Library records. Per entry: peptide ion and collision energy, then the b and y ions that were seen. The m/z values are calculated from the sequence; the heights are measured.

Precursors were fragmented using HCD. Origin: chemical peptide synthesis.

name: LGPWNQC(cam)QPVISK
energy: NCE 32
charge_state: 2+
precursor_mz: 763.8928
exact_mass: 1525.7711
m_z: [147.11, 171.11, 234.14, 268.17, 347.23, 446.30, 454.24, 537.27, 543.35, 568.29, 630.31, 671.41, 678.84, 696.35, 707.35, 831.44, 856.38, 959.50, 984.44, 1073.54, 1081.49, 1180.56, 1259.62, 1293.64, 1356.67, 1413.69]
rel_int: [19, 4, 100, 9, 54, 6, 7, 2, 90, 15, 4, 7, 67, 5, 13, 42, 3, 24, 12, 57, 1, 8, 16, 2, 2, 1]
ann: ["y1", "b2", "y2", "b3", "y3", "y4", "b4", "y9++", "y5", "b5", "y10++", "y6", "y11++", "b6", "y12++", "y7", "b7", "y8", "b8", "y9", "b9", "b10", "y10", "b11", "y11", "y12"]

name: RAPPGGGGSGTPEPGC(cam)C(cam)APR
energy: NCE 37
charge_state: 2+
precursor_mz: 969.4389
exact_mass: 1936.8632
m_z: [175.12, 228.15, 272.17, 737.37, 807.34, 817.34, 855.87, 895.44, 1043.44, 1121.53, 1275.61, 1613.68, 1666.71, 1710.73, 1781.77]
rel_int: [21, 26, 20, 9, 13, 100, 64, 26, 22, 93, 10, 16, 14, 27, 19]
ann: ["y1", "b2", "y2", "b9", "y17++", "y7", "y18++", "b11", "y9", "b13", "b15", "y17", "b18", "y18", "y19"]

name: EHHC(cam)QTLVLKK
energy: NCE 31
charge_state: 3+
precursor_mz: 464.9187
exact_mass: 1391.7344
m_z: [147.11, 244.18, 267.11, 275.21, 300.73, 346.63, 351.25, 388.29, 397.16, 404.17, 453.70, 487.36, 495.29, 503.23, 559.77, 563.82, 564.20, 600.44, 623.82, 632.35, 692.26, 701.49, 793.30, 829.55, 906.39, 989.58, 1005.46, 1118.54]
rel_int: [46, 9, 22, 49, 8, 19, 2, 50, 33, 18, 16, 100, 12, 10, 4, 30, 10, 48, 9, 4, 8, 26, 11, 2, 10, 1, 10, 4]
ann: ["y1", "y4++", "b2", "y2", "y5++", "b5++", "y6++", "y3", "b6++", "b3", "b7++", "y4", "y8++", "b8++", "b9++", "y9++", "b4", "y5", "b10++", "y10++", "b5", "y6", "b6", "y7", "b7", "y8", "b8", "b9"]

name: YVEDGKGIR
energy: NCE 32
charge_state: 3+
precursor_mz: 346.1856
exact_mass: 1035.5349
m_z: [175.12, 237.16, 263.14, 265.67, 288.20, 323.19, 345.22, 387.71, 437.24, 473.32, 530.34, 645.37, 774.41]
rel_int: [29, 8, 4, 22, 6, 21, 100, 10, 5, 10, 52, 55, 29]
ann: ["y1", "y4++", "b2", "y5++", "y2", "y6++", "y3", "y7++", "y8++", "y4", "y5", "y6", "y7"]

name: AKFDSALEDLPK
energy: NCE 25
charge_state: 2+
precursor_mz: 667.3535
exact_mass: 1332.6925
m_z: [147.11, 200.14, 244.17, 347.21, 357.25, 462.23, 472.28, 549.27, 567.79, 601.32, 620.30, 631.83, 714.40, 733.39, 785.44, 862.43, 872.47, 977.46, 987.50, 1090.54, 1134.57]
rel_int: [2, 46, 33, 14, 14, 14, 7, 3, 2, 7, 4, 18, 8, 5, 7, 4, 24, 18, 32, 18, 100]
ann: ["y1", "b2", "y2", "b3", "y3", "b4", "y4", "b5", "y10++", "y5", "b6", "y11++", "y6", "b7", "y7", "b8", "y8", "b9", "y9", "b10", "y10"]

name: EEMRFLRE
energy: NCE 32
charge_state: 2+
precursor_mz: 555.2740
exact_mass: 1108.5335
m_z: [148.06, 259.09, 304.16, 417.25, 426.23, 481.75, 490.75, 564.31, 693.30, 806.39]
rel_int: [2, 3, 4, 5, 45, 17, 100, 12, 2, 4]
ann: ["y1", "b2", "y2", "y3", "y6++", "b7++", "y7++", "y4", "b5", "b6"]

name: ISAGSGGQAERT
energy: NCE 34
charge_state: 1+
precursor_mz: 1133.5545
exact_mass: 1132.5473
m_z: [201.12, 276.17, 405.21, 476.25, 530.26, 604.30, 658.32, 661.33, 718.35, 729.35, 805.38, 858.40, 862.40, 933.44, 1014.50, 1020.47]
rel_int: [3, 100, 11, 18, 8, 7, 32, 9, 17, 25, 12, 12, 13, 14, 88, 9]
ann: ["b2", "y2", "y3", "y4", "b7", "y5", "b8", "y6", "y7", "b9", "y8", "b10", "y9", "y10", "b11", "y11"]